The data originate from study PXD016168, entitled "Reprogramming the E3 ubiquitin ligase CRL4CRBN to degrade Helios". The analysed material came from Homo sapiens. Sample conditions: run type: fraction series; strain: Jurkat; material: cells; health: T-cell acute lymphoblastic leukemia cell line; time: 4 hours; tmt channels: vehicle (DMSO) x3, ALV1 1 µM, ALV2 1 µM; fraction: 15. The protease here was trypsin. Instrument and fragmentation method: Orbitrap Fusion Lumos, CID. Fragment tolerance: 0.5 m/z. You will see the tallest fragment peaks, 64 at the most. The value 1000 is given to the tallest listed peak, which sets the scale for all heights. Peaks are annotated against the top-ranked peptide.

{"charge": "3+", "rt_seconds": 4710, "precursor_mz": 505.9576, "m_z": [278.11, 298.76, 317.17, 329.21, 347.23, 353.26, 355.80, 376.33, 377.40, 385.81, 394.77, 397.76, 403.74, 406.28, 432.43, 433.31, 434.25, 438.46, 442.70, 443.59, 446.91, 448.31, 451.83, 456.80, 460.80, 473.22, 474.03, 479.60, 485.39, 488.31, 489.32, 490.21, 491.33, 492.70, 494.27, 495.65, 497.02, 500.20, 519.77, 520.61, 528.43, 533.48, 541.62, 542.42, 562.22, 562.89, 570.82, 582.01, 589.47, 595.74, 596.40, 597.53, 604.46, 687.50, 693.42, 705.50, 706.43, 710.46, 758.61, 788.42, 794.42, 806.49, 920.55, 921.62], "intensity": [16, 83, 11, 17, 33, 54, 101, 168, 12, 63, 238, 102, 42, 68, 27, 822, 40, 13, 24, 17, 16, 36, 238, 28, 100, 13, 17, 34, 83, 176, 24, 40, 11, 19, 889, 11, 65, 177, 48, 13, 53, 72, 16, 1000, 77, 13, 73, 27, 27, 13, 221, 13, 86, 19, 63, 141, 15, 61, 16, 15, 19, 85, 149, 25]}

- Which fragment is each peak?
  542.42 (b8^2) | 433.31 (y2) | 394.77 (b6-H2O^2) | 451.83 (b7-H2O^2) | 596.40 (y3) | 500.20 (precursor-H2O^3) | 376.33 (y1) | 920.55 (b7) | 705.50 (b5) | 355.80 (y4^2) | 460.80 (b7^2) | 604.46 (b4) | 806.49 (b6) | 298.76 (y3^2) | 570.82 (b9^2) | 406.28 (y5^2) | 693.42 (y4-NH3) | 710.46 (y4) | 353.26 (b5^2) | 403.74 (b6^2) | 434.25 (y2 13C) | 456.80 (y6^2) | 921.62 (b7 13C) | 706.43 (b5 13C) | 597.53 (y3 13C) | 377.40 (y1 13C)

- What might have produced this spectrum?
  [+229.1629]-VFGATTNYGK[+229.1629] (0.99)

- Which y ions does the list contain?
  y1, y2, y3, y4, y5 and y6.

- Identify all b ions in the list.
  b4, b5, b6, b7, b8 and b9.

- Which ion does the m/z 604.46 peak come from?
  Ion b4 is the peak at m/z 604.46: the first 4 residues (VFGA), charge 1+.

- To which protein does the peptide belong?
  E3 SUMO-protein ligase ZBED1 (ZBED1, O96006), residues 264 to 273.